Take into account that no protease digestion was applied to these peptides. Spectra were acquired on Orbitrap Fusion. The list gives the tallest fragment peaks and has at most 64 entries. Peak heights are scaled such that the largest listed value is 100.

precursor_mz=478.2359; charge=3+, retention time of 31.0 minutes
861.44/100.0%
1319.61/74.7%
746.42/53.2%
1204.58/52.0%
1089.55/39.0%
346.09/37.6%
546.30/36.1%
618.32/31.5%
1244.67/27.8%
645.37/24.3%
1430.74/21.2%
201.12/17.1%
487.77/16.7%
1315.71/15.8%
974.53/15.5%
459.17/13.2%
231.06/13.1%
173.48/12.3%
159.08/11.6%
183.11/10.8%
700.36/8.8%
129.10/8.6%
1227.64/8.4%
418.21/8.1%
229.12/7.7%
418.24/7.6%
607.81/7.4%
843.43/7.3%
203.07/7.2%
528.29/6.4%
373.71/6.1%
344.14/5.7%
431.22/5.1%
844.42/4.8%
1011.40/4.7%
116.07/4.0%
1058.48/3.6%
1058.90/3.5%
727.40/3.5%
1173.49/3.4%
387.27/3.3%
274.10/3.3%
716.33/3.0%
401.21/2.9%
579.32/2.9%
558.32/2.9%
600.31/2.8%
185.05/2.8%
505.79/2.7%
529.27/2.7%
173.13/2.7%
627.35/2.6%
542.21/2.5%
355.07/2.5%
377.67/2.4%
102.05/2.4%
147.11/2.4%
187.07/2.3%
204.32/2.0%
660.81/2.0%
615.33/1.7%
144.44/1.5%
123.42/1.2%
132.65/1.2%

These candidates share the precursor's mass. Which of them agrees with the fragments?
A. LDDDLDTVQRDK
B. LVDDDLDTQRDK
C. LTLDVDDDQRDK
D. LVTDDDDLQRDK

A - LDDDLDTVQRDK.

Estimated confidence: 99%
Annotated peaks:
  129.10 y1-H2O+
  147.11 y1+
  201.12 a2+
  203.07 int(DD-CO)
  229.12 b2+
  231.06 int(DD)
  344.14 b3+
  346.09 int(DDD)
  373.71 y6++
  401.21 y3-NH3+
  418.24 y3+
  431.22 y7++
  459.17 b4+
  487.77 y8++
  528.29 y4-H2O+
  529.27 y4-NH3+
  546.30 y4+
  627.35 y5-H2O+
  645.37 y5+
  746.42 y6+
  843.43 y7-H2O+
  844.42 y7-NH3+
  861.44 y7+
  974.53 y8+
  1089.55 y9+
  1204.58 y10+
  1319.61 y11+